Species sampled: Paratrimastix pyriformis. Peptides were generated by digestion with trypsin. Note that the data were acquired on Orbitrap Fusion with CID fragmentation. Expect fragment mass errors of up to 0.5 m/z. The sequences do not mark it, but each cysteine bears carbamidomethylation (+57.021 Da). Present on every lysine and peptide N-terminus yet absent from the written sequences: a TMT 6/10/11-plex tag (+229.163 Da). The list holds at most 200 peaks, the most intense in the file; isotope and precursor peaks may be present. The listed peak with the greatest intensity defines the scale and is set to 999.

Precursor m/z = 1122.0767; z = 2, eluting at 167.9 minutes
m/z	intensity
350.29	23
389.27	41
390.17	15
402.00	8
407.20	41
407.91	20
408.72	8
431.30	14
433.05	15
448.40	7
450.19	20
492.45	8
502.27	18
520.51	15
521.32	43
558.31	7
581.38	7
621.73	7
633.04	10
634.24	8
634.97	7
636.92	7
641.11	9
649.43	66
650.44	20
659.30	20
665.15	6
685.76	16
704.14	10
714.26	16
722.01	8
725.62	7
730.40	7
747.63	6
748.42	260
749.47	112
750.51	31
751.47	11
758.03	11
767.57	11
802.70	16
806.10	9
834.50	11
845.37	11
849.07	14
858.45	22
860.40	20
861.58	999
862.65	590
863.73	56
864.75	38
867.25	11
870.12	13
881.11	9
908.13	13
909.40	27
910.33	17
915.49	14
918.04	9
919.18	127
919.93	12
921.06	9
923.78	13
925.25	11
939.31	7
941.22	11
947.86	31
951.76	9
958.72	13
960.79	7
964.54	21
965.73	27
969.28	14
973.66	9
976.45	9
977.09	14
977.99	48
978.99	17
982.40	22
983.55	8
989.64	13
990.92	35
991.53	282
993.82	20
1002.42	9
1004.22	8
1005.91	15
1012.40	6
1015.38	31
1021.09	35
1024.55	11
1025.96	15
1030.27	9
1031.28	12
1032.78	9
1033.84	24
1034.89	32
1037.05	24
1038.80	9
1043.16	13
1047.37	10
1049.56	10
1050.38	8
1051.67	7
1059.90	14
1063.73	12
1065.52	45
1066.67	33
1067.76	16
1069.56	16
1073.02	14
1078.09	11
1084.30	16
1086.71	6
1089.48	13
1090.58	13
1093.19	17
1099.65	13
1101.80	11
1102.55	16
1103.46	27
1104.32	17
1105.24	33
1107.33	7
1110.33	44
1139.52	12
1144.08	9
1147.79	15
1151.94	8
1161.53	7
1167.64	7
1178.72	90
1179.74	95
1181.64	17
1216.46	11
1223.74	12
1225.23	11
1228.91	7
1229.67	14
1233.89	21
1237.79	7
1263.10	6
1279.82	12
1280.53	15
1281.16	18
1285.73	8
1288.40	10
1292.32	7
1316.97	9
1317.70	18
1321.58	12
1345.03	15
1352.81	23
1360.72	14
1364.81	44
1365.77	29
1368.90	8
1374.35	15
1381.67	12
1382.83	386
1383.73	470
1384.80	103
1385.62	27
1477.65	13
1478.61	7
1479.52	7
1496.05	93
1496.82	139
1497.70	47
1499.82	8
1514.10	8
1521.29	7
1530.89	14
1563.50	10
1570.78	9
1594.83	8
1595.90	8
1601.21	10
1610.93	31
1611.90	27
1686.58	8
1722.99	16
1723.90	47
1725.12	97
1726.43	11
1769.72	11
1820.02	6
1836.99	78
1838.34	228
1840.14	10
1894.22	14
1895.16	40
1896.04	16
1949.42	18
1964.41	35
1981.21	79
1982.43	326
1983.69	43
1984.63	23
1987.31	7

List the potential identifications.
GYAQVLPGYTTDDIIGSPF
Est. probability: 99%
Not ruled out: none in contention

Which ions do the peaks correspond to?
350.29 [y3+]; 389.27 [y4-H2O+]; 390.17 [y4-H2O+ 13C]; 407.20 [y4+]; 521.32 [b3+]; 649.43 [b4+]; 650.44 [b4+ 13C]; 748.42 [y7+ or b5+]; 861.58 [b6+]; 862.65 [b6+ 13C]; 964.54 [y9+]; 1065.52 [y10+]; 1066.67 [y10+ 13C]; 1178.72 [b9+]; 1352.81 [a11+]; 1364.81 [y13-H2O+]; 1365.77 [y13-H2O+ 13C]; 1382.83 [y13+]; 1496.05 [y14+ or b12+]; 1610.93 [b13+]; 1611.90 [b13+ 13C]; 1723.90 [b14+]; 1836.99 [b15+]; 1981.21 [b17+]

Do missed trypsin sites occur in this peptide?
There are none.